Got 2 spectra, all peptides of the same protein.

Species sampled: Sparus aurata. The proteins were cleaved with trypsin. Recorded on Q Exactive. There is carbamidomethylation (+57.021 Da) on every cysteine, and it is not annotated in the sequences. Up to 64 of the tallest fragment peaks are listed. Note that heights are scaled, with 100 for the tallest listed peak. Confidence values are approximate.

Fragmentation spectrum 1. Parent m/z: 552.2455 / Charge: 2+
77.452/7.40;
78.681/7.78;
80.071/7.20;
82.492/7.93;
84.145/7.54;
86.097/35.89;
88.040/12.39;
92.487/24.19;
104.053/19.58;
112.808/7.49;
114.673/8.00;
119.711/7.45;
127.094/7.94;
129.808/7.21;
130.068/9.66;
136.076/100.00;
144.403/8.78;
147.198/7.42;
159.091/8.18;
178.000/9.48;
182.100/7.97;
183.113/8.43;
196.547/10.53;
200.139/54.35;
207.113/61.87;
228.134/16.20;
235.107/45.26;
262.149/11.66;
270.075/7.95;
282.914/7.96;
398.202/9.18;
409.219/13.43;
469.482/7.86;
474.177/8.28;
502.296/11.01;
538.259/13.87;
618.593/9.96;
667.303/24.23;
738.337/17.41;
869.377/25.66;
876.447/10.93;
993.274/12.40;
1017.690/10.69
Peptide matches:
1) YAMAEEFSR 99%
Ion assignments: 136.076 imm. Y; 207.113 a2; 235.107 b2; 869.377 y7; 667.303 y5; 104.053 imm. M; 738.337 y6; 538.259 y4; 409.219 y3; 262.149 y2

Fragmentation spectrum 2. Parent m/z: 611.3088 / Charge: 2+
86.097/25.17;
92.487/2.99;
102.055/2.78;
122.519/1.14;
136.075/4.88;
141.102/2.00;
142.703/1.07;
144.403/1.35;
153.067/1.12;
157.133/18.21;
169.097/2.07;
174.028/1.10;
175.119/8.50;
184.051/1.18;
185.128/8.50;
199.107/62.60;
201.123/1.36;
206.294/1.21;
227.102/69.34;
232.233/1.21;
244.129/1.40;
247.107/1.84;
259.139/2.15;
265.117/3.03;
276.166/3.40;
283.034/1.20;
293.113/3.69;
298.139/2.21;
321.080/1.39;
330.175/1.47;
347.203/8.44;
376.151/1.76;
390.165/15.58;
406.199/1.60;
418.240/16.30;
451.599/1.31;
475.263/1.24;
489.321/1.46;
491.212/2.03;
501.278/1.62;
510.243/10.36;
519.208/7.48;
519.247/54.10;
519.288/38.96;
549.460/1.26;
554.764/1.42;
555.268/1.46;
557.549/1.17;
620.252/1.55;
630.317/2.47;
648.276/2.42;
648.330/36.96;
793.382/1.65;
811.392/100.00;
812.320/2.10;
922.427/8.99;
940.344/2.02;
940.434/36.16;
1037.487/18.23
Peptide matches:
1) LAPEYETAATR 99%
Ion assignments: 811.392 y7; 227.102 int. PE; 199.107 int. PE-28; 519.247 y9^2+; 519.288 y5; 648.330 y6; 940.434 y8; 86.097 imm. L/I; 1037.487 y9; 157.133 a2; 418.240 y4; 390.165 int. PEY; 510.243 y9-18^2+; 922.427 y8-18; 175.119 y1; 185.128 b2; 347.203 y3; 519.208 int. PEYE; 136.075 imm. Y; 293.113 int. EY; 276.166 y2; 265.117 int. EY-28; 102.055 imm. E; 630.317 y6-18; 298.139 int. APE; 259.139 y2-17; 169.097 int. AP; 141.102 int. AP-28; 793.382 y7-18; 501.278 y5-18; 406.199 y7^2+; 620.252 int. PEYET; 330.175 y3-17; 555.268 y10^2+ isotope; 554.764 y10^2+; 244.129 int. TAA

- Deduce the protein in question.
  Protein disulfide-isomerase (PDIA3, A0A671XUZ4).

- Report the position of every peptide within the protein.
  LAPEYETAATR (56-66), YAMAEEFSR (329-337).

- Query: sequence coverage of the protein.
  Covered residues: 20/504 (4%).